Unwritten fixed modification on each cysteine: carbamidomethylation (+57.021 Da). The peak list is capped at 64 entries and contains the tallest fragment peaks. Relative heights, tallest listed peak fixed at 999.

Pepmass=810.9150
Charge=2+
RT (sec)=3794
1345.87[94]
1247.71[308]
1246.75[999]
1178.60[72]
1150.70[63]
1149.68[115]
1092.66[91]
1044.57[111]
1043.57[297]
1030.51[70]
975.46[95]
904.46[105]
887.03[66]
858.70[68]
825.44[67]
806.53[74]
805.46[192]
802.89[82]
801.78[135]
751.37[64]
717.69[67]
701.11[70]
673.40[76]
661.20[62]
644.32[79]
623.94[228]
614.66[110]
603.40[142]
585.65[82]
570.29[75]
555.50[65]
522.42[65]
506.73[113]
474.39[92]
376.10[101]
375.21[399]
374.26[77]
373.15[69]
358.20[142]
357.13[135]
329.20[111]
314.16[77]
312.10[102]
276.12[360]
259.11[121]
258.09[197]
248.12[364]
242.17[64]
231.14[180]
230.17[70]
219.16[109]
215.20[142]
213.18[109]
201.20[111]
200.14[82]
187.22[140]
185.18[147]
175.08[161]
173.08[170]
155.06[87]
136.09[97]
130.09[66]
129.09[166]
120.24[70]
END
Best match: QFVPGSTVSDEVLSR
Match probability: 0.99
Modified residues: none; Chemical formula: C70H113N19O25; Error: -0.0 ppm; Explained intensity: 52%; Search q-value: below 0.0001; Species: Mycolicibacterium smegmatis; Order taken from the database: Q1-F2, S6-T7, S9-D10, V12-S14
Assignments:
mz,ion
1246.75,y12+
375.21,y3+ or b3+
248.12,a2+
276.12,b2+
1247.71,y12+ M+1
623.94,y12++
258.09,b2-H2O+
805.46,y7+
175.08,y1+
358.20,b3-NH3+
603.40,y5+
801.78,precursor-H2O++
357.13,b3-H2O+ or y3-H2O+
1149.68,y11+
904.46,y8+
1345.87,y13+
474.39,y4+
1092.66,y10+
673.40,y13++
806.53,y7+ M+1
120.24,imm F
1150.70,y11+ M+1

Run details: Material from Mycolicibacterium smegmatis was analysed. Conditions of this sample: material: whole cells; medium: Middlebrook 7H9; time: mid-exponential phase (OD600 0.8); genotype: wild type. Proteins were cut into peptides with trypsin. Instrument used: Orbitrap Fusion. The fragment scans are low resolution (about ±0.5 m/z).